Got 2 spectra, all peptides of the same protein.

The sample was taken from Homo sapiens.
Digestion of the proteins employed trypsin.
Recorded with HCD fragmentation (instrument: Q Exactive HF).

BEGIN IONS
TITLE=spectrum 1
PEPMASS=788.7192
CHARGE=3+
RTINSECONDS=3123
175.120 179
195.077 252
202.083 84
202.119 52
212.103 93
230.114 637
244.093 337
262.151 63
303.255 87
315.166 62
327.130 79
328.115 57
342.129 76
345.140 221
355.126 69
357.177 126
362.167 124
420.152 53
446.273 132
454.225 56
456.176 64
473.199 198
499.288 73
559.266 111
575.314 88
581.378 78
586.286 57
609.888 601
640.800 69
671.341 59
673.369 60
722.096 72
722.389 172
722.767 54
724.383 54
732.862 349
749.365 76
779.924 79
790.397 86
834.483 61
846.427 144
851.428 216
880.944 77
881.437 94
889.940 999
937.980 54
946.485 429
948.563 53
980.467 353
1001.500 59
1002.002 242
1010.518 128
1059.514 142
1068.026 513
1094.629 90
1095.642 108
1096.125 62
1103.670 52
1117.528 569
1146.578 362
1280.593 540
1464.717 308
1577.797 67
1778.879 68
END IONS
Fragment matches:
y1 175.120
y2 262.151
y3 446.273
y4 575.314
y5 722.389
y6 851.428
y7 980.467
y8 1117.528
y8++ 559.266
y9 1280.593
y9++ 640.800
y10 1464.717
y10++ 732.862
y11 1577.797
y12++ 846.427
y13 1778.879
y13++ 889.940
y14++ 946.485
y15++ 1010.518
y16++ 1068.026
b2 230.114
b3 345.140
b4 473.199
b5 586.286
y13-H2O++ 880.944
y13-NH3++ 881.437
y14-NH3++ 937.980
y15-H2O++ 1001.500
y15-NH3++ 1002.002
y16-NH3++ 1059.514
b2-H2O 212.103
b3-H2O 327.130
b3-NH3 328.115
b4-NH3 456.176
a2 202.119
int(SN) 202.083
int(QD) 244.093
int(ISN) 315.166
int(DQI) 357.177
int(SNIK[+56.0262]) 499.288
Proposed peptides:
  TQDQISNIK[+56.0262]YHEEFEK[+56.0262]SR | strong

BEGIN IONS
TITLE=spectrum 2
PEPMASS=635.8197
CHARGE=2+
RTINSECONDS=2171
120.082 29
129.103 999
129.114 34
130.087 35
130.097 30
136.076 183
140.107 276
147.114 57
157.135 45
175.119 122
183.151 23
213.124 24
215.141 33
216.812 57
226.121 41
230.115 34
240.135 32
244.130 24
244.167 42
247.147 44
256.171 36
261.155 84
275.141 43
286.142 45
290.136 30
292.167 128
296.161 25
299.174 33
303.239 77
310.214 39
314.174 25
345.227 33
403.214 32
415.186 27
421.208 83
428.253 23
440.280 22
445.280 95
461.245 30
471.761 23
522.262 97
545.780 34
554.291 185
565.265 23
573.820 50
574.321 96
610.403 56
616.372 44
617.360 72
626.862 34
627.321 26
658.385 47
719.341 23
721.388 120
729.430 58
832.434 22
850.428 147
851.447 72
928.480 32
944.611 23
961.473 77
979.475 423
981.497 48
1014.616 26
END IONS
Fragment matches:
y1 147.114
y2 261.155
y3 445.280
y4 574.321
y5 721.388
y6 850.428
y7 979.475
y8++ 554.291
b2 292.167
b3 421.208
y1-H2O 129.103
y1-NH3 130.087
y2-NH3 244.130
y3-NH3 428.253
y6-H2O 832.434
y7-H2O 961.473
y8-NH3++ 545.780
b2-NH3 275.141
F immonium 120.082
Y immonium 136.076
Proposed peptides:
  YKEEFEK[+56.0262]NK | strong

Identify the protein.
LIM and SH3 domain protein 1 (LASP1, Q14847).

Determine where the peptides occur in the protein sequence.
YKEEFEKNK (86-94), TQDQISNIKYHEEFEKSR (113-130).

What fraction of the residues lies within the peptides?
The peptides cover 27 of the 261 residues, i.e. 10%.